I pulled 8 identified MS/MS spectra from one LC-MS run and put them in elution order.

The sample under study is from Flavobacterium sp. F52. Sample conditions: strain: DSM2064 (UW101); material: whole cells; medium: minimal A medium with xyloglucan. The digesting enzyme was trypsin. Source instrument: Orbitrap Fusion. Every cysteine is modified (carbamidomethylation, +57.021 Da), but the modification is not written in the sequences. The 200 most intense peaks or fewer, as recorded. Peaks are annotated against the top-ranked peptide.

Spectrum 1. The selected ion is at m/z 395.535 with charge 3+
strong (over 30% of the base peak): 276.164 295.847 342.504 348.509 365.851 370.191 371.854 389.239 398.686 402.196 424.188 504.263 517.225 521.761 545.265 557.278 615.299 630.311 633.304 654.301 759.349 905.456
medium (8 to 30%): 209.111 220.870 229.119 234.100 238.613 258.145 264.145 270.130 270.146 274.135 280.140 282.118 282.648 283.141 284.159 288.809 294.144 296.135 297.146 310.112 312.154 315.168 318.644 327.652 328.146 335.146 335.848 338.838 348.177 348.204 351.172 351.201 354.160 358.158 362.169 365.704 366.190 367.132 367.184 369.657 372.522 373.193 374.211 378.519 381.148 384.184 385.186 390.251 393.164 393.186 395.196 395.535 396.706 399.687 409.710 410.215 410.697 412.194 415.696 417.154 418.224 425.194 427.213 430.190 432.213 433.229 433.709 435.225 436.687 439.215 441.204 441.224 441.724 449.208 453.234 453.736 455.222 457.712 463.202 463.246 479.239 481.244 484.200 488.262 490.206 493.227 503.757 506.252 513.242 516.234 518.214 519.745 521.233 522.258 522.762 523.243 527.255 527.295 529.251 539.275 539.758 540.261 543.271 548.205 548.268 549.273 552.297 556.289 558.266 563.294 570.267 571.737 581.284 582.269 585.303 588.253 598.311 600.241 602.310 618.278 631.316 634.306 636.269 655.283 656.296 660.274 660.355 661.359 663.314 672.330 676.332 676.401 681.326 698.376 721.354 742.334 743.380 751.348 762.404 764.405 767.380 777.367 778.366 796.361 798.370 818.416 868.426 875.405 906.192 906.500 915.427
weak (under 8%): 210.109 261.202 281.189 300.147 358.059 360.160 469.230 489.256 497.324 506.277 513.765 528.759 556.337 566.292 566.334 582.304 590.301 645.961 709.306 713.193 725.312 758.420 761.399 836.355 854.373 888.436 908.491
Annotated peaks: y3 (389.239) | y4 (504.263) | y5 (633.304) | y6 (761.399) | y7 (818.416) | y7^2 (409.710) | y8 (905.456) | y8^2 (453.234) | y9^2 (521.761) | y9^3 (348.177) | y10^2 (557.278) | y10^3 (371.854) | b3 (280.140) | b5 (424.188) | b6 (552.297) | b7 (681.326) | b8 (796.361) | b8^2 (398.686) | b9^2 (455.222) | b10^2 (519.745) | y2-H2O (258.145) | y5-H2O (615.299) | y6-H2O (743.380) | y8-NH3 (888.436) | y9-NH3^2 (513.242) | y10-H2O^2 (548.268) | b7-H2O (663.314) | prec^3 (395.535) | internal HSG (282.118) | internal AHS (296.135) | internal GKE (315.168) | internal EDL (358.158) | internal SGKE (402.196) | internal HSGK (410.215) | internal GKED (430.190) | b5 isotope (425.194) | y8^2 isotope (453.736) | y9^2 isotope (522.258) | y5 isotope (634.306)
Candidate: AAHSGKEDLEK
ID confidence: almost certain
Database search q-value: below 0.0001
Precursor neutral mass: 1183.583 Da
Order taken from the database: none

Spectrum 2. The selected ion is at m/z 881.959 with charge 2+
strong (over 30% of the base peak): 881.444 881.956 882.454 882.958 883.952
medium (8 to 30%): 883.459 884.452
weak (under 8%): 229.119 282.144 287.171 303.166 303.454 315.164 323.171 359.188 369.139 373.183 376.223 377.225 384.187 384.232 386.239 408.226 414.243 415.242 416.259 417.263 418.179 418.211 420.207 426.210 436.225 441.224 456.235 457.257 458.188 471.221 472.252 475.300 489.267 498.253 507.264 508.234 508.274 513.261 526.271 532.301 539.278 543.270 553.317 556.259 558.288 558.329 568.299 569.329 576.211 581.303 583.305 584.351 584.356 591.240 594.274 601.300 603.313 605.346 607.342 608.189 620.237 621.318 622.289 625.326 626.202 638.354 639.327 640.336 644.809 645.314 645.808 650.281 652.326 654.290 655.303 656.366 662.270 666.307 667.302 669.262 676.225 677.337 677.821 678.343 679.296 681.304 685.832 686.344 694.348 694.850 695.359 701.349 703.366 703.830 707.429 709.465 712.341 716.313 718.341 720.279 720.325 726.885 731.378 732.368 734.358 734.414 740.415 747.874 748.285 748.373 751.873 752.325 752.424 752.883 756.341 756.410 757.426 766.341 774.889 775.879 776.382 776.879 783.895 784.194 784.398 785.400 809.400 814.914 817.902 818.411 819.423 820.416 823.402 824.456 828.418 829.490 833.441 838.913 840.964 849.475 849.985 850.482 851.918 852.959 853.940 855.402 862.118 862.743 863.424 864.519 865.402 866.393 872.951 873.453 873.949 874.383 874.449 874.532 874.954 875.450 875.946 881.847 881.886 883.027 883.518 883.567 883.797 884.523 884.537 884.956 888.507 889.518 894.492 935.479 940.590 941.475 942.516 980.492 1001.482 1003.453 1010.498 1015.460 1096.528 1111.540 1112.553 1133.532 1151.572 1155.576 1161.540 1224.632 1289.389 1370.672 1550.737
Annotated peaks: y3 (408.226) | y5 (666.307) | y7 (935.479) | y9 (1151.572) | y10^2 (644.809) | y11^2 (694.348) | y12 (1550.737) | y12^2 (775.879) | b3 (376.223) | b4 (475.300) | b7 (828.418) | b12^2 (751.873) | y9-H2O (1133.532) | y11-NH3 (1370.672) | y11-NH3^2 (685.832) | y13-H2O^2 (823.402) | prec-H2O^2 (872.951) | prec-NH3^2 (873.453) | prec^2 (881.956) | b3 isotope (377.225) | y10^2 isotope (645.314) | y11^2 isotope (694.850) | y12^2 isotope (776.382) | y12^2 2nd isotope (776.879) | prec-NH3^2 isotope (873.949) | prec-NH3^2 2nd isotope (874.449) | prec-NH3^2 3rd isotope (874.954) | prec^2 isotope (882.454) | prec^2 2nd isotope (882.958) | prec^2 3rd isotope (883.459)
Candidate: VLYVHESIREEFNK
ID confidence: highly likely
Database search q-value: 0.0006
Precursor neutral mass: 1761.903 Da
Order taken from the database: V1-L2, E6-S7, I8-R9, N13-K14

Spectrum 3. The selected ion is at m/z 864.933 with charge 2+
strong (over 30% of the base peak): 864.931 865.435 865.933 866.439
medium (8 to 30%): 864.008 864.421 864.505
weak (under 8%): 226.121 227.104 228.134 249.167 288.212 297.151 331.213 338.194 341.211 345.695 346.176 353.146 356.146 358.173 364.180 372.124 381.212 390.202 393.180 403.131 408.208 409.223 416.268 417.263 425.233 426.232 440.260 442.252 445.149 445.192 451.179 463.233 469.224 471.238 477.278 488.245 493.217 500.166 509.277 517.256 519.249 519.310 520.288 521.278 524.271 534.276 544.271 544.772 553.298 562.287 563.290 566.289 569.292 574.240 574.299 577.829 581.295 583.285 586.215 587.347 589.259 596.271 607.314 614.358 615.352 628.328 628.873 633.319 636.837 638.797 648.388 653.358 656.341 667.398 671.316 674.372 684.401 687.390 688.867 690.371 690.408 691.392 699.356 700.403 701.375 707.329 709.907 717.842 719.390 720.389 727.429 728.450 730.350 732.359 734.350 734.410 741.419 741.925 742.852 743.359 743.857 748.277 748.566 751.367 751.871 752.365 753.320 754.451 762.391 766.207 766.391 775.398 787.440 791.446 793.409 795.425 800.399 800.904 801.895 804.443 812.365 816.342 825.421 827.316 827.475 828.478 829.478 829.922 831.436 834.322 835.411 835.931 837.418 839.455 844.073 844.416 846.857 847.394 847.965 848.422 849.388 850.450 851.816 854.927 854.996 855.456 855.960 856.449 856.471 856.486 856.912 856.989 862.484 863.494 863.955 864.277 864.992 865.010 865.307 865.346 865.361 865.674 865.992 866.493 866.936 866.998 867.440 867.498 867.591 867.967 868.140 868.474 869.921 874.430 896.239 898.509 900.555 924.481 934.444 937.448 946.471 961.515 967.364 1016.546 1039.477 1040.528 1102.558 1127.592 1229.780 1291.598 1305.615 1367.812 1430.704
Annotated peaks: y5 (690.371) | y7 (934.444) | y8^2 (517.256) | y12^2 (751.367) | b3 (228.134) | b8 (795.425) | b9 (924.481) | b10 (1039.477) | y12-NH3^2 (742.852) | prec^2 (864.931) | y12-NH3^2 isotope (743.359) | y12-NH3^2 2nd isotope (743.857) | y12^2 isotope (751.871)
Candidate: AGVPEELVEDEMVRR
ID confidence: highly likely
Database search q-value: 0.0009
Precursor neutral mass: 1727.851 Da
Order taken from the database: A1-V3, P4-L7, E11-R15

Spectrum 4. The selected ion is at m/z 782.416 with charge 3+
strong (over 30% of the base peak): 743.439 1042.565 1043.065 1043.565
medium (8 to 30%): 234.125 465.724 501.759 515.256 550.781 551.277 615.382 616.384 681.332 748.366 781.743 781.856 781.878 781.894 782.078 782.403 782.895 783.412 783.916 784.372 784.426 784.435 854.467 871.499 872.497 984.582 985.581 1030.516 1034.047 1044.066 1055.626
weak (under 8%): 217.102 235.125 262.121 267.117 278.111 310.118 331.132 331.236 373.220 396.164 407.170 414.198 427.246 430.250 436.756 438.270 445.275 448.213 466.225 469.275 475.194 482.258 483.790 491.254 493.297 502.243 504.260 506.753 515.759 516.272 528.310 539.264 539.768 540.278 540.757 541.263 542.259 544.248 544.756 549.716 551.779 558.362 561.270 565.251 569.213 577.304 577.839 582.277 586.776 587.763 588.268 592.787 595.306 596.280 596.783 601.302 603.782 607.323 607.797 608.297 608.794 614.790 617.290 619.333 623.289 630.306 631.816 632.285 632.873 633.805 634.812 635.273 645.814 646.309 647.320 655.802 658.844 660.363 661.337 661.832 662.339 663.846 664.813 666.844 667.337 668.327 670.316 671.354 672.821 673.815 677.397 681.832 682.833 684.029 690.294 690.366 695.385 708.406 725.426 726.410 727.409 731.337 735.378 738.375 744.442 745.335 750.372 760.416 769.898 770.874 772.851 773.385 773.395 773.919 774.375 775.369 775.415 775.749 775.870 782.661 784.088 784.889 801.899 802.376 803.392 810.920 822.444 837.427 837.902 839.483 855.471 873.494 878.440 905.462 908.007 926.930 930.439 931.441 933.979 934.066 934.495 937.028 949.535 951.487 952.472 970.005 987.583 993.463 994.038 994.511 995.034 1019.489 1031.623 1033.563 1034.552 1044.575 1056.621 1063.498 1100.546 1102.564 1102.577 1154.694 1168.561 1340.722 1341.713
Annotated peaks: y3 (331.236) | y4 (445.275) | y5 (558.362) | y6 (615.382) | y7 (743.439) | y8 (871.499) | y9 (984.582) | y10 (1055.626) | y10^2 (528.310) | y11 (1154.694) | y13^2 (677.397) | y16^2 (839.483) | y17^2 (908.007) | y19^2 (994.038) | y20^2 (1042.565) | b2 (262.121) | b10 (1063.498) | b11^2 (596.280) | b12^2 (645.814) | b13^2 (681.332) | b15^2 (801.899) | y7-NH3 (726.410) | y8-NH3 (854.467) | y20-H2O^2 (1033.563) | y20-NH3^2 (1034.047) | b11-NH3^2 (587.763) | b13-NH3^2 (672.821) | a2 (234.125) | internal PDGH (407.170) | b11-NH3^2 isotope (588.268) | b11^2 isotope (596.783) | y6 isotope (616.384) | b13^2 isotope (681.832) | y7-NH3 isotope (727.409) | y7 isotope (744.442) | y8-NH3 isotope (855.471) | y8 isotope (872.497) | y8 2nd isotope (873.494) | y9 isotope (985.581) | y20-NH3^2 isotope (1034.552) | y20^2 isotope (1043.065) | y20^2 2nd isotope (1043.565) | y20^2 3rd isotope (1044.066) | y10 isotope (1056.621)
Candidate: NFPDGHPQVAQVAIQQGLNLAK
ID confidence: highly likely
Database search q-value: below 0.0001
Precursor neutral mass: 2344.226 Da
Order taken from the database: N1-F2, D4-G5, P7-V9, L20-K22

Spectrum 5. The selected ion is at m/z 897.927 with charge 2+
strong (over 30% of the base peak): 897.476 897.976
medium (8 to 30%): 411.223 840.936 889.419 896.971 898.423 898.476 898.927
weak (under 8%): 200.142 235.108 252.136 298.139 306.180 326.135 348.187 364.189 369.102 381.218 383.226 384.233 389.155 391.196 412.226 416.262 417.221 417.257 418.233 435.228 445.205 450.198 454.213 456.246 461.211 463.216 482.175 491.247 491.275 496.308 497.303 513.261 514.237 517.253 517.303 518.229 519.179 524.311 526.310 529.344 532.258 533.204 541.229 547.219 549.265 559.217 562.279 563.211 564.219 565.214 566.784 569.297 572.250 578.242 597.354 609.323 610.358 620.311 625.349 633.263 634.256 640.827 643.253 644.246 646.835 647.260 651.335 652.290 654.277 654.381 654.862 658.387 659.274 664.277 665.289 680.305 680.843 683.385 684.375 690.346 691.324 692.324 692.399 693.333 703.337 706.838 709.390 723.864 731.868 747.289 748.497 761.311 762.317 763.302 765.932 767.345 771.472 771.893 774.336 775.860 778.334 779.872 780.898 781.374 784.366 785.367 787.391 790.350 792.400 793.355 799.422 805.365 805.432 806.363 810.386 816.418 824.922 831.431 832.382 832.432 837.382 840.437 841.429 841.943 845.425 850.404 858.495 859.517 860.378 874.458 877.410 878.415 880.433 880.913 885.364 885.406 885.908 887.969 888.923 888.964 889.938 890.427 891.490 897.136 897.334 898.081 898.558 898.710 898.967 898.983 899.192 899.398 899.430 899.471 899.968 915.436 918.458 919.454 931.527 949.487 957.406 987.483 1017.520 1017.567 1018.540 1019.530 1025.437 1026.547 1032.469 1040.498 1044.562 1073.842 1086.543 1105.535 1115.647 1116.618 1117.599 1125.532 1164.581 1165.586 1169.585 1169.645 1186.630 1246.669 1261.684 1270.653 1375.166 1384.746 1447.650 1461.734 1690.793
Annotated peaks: y3 (348.187) | y4 (463.216) | y5 (578.242) | y6 (691.324) | y8 (918.458) | y9 (1017.520) | y10 (1164.581) | y14^2 (784.366) | b7 (778.334) | b8 (877.410) | y4-H2O (445.205) | y7-NH3 (787.391) | y14-NH3^2 (775.860) | y15-NH3^2 (832.382) | b3-NH3 (298.139) | b7-NH3 (761.311) | b8-NH3 (860.378) | a2 (200.142) | prec-H2O^2 (888.923) | prec-NH3^2 (889.419) | internal NLLD (456.246) | y6 isotope (692.324) | y6 2nd isotope (693.333) | b7-NH3 isotope (762.317) | b8 isotope (878.415) | y8 isotope (919.454) | y10 isotope (1165.586)
Candidate: NLSSDNFVNLLDDSNK
ID confidence: almost certain
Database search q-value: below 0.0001
Precursor neutral mass: 1793.839 Da
Order taken from the database: N1-L2, S3-N6, N9-L10, S14-K16

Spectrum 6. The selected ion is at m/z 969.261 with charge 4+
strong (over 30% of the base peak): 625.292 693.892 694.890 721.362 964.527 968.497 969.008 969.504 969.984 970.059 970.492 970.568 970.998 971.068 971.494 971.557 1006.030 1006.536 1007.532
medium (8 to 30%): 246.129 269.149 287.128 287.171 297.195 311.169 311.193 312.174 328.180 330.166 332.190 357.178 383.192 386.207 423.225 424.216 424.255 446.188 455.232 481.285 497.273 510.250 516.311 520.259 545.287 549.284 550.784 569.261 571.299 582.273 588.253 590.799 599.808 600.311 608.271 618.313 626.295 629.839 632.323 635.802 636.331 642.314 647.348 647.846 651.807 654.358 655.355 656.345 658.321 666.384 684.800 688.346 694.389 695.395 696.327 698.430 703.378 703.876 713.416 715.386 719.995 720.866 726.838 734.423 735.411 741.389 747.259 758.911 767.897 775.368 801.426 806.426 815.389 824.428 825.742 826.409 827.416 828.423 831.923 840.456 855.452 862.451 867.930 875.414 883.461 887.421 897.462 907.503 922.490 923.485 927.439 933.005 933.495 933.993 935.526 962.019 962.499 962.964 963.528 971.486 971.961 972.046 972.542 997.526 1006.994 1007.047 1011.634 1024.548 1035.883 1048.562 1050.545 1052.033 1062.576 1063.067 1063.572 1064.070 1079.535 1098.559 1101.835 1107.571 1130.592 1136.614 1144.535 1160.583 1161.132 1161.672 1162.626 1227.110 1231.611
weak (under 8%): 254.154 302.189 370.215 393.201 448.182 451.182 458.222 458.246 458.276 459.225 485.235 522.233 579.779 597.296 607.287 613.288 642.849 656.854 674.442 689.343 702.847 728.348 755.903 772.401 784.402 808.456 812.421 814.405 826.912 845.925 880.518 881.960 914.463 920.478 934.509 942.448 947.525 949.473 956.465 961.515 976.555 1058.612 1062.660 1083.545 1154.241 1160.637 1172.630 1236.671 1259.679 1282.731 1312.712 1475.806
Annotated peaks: y3 (332.190) | y5 (516.311) | y7 (734.423) | y10 (963.528) | y11 (1062.576) | y12 (1161.672) | y14^2 (693.892) | y21^2 (1006.030) | y24^2 (1160.637) | b5 (386.207) | b8 (741.389) | b9 (812.421) | b10 (883.461) | y19-NH3^2 (920.478) | y21-NH3^2 (997.526) | b12-H2O (1079.535) | y14^2 isotope (694.389) | y21^2 isotope (1006.536) | y11 isotope (1063.572) | y24^2 isotope (1161.132)
Candidate: SAGVAVQQAADVTLENPVLPGGVGQEPQVVGTAFALAANK
ID confidence: highly likely
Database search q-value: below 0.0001
Precursor neutral mass: 3873.015 Da
Order taken from the database: S1-A5, V6-Q8, D11-N16, P17-L19, P20-E26, P27-Q28, G31-A33, F34-A35, L36-A37, A38-K40

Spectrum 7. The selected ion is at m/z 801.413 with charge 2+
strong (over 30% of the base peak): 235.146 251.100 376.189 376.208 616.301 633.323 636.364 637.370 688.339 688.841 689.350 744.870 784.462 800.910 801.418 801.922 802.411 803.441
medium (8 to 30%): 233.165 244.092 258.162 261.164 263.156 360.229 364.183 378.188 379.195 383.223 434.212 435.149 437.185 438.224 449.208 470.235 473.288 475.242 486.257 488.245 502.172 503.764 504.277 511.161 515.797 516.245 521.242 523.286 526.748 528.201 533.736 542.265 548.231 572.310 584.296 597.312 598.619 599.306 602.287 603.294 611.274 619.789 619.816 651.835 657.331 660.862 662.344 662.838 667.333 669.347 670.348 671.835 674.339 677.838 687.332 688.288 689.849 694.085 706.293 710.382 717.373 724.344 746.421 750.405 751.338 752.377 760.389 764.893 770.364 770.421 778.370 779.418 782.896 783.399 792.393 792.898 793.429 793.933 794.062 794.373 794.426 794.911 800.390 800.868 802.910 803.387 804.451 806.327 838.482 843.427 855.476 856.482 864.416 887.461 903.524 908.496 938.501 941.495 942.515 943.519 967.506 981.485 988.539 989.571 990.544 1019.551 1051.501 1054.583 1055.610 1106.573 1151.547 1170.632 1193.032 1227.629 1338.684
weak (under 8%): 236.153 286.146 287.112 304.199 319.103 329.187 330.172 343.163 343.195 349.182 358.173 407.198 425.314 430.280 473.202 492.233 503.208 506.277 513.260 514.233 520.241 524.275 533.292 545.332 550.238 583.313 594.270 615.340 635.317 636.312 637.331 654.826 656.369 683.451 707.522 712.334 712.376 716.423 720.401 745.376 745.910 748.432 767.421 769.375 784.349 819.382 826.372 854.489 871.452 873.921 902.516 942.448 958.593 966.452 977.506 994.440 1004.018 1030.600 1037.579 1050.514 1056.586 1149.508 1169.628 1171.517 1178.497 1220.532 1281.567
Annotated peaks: y3 (360.229) | y4 (523.286) | y5 (636.364) | y7 (854.489) | y8 (941.495) | y9 (1054.583) | y10 (1169.628) | y13^2 (744.870) | b2 (261.164) | b3 (376.189) | b5 (548.231) | b8 (819.382) | b9 (966.452) | y3-NH3 (343.195) | y9-NH3 (1037.579) | y12-H2O^2 (662.344) | b3-H2O (358.173) | a2 (233.165) | a5 (520.241) | prec-H2O^2 (792.393) | y5 isotope (637.370) | y13^2 isotope (745.376) | prec-H2O^2 isotope (792.898) | y10 isotope (1170.632)
Candidate: LFDGDLSAFLYNVK
ID confidence: highly likely
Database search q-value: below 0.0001
Precursor neutral mass: 1600.811 Da
Order taken from the database: N12-K14

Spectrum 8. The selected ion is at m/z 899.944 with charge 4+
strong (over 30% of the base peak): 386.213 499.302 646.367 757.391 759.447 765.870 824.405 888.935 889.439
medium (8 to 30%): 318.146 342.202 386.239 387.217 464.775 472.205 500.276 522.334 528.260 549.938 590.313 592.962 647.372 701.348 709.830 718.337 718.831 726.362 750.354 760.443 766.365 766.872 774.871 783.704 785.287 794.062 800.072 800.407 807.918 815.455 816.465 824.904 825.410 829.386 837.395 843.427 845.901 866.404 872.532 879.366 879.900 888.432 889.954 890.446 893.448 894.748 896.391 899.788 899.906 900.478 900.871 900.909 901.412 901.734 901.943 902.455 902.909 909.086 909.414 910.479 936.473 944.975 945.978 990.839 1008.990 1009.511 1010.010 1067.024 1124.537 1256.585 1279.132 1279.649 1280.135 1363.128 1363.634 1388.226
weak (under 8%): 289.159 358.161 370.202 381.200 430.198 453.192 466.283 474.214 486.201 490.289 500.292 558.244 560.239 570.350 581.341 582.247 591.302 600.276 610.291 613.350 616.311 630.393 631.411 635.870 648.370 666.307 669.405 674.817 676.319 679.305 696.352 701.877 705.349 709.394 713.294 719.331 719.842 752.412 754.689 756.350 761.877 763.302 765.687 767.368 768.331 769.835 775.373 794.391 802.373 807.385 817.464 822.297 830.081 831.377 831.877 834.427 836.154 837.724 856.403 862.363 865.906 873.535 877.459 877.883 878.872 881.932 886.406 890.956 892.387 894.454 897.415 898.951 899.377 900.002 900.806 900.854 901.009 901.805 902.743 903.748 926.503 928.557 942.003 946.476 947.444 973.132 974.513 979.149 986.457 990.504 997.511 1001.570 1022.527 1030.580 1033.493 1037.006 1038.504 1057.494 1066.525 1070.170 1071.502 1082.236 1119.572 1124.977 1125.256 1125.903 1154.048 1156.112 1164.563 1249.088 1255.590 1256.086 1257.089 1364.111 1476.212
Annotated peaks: y2 (289.159) | y3 (386.213) | y4 (499.302) | y5 (646.367) | y6 (759.447) | y7 (872.532) | y8 (1001.570) | b11^2 (610.291) | b12^2 (674.817) | b13^2 (718.337) | b14^2 (774.871) | b15^2 (824.405) | b15^3 (549.938) | b16^2 (888.432) | b17^2 (944.975) | b18^2 (1008.990) | b19^2 (1066.525) | b24^2 (1363.128) | b24^3 (909.086) | b26^2 (1476.212) | b27^3 (1033.493) | y14-H2O^2 (845.901) | b12-NH3^2 (666.307) | b13-NH3^2 (709.830) | b14-H2O^2 (765.870) | b17-NH3^2 (936.473) | b19-H2O^2 (1057.494) | internal LQDD (472.205) | y3 isotope (387.217) | y5 isotope (647.372) | y5 2nd isotope (648.370) | y6 isotope (760.443) | b14-H2O^2 isotope (766.365) | b14-H2O^2 2nd isotope (766.872) | b14-H2O^2 3rd isotope (767.368) | b14^2 isotope (775.373) | b15^2 isotope (824.904) | b15^2 2nd isotope (825.410) | y7 isotope (873.535) | b16^2 isotope (888.935) | b16^2 2nd isotope (889.439) | b24^3 isotope (909.414) | b19^2 isotope (1067.024) | b24^2 isotope (1363.634)
Candidate: AFEHQHLGEIGESLVQLQDDFDSELLFIPNR
ID confidence: highly likely
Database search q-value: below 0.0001
Precursor neutral mass: 3595.747 Da
Order taken from the database: A1-G11, D20-S23, N30-R31